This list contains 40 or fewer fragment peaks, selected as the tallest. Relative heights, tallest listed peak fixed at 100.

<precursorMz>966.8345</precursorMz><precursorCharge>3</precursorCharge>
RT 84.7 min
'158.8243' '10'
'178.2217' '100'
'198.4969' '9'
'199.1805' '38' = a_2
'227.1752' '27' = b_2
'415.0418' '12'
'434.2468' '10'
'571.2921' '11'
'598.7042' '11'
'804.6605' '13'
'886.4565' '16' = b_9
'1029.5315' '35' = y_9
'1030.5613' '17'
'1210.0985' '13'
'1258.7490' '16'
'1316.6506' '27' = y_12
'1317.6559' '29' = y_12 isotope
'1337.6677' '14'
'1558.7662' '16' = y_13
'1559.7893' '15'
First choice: LLEAGSSLDIQNVK(gg)GETPLDMALQNK - 60%
Measured neutral mass: 2897.482 Da

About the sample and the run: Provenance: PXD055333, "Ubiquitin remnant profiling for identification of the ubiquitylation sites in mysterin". Material from Homo sapiens was analysed. Experimental condition: strain: HEK293T; material: cells; genotype: mysterin wild type overexpression; extract: K-ε-GG ubiquitin remnant peptide enrichment. Protease for the digest: trypsin. Tandem mass spectra were obtained on Orbitrap Fusion Lumos by means of HCD fragmentation.